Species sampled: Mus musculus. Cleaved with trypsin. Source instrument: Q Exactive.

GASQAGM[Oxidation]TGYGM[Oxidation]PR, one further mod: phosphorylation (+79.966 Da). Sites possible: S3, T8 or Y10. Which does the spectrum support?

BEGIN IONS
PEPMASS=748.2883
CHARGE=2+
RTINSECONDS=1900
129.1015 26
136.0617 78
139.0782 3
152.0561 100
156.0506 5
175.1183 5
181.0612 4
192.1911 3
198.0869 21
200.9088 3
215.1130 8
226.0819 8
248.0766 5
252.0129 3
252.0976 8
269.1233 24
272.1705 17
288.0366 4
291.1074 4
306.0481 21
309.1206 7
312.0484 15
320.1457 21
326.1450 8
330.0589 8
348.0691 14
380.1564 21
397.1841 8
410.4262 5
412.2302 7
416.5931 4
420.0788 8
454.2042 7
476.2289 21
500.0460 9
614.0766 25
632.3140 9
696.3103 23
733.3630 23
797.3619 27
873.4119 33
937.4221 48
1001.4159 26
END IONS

Agreement with y7 at 797.3619 and y9 at 1001.4159 is found for S3 but not for T8. When tested against y6 at 696.3103, y7 at 797.3619 and y9 at 1001.4159, the placement at S3 holds and the placement at Y10 does not. The site is S3, and the peptide is written GAS[Phospho]QAGM[Oxidation]TGYGM[Oxidation]PR.

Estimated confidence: confident, 99%
Ions assigned: 175.1183 -> y1, 198.0869 -> b3-H3PO4, 272.1705 -> y2, 326.1450 -> b4-H3PO4, 397.1841 -> b5-H3PO4, 412.2302 -> y4-CH4SO, 454.2042 -> b6-H3PO4, 476.2289 -> y4, 632.3140 -> y6-CH4SO, 696.3103 -> y6, 733.3630 -> y7-CH4SO, 797.3619 -> y7, 937.4221 -> y9-CH4SO, 1001.4159 -> y9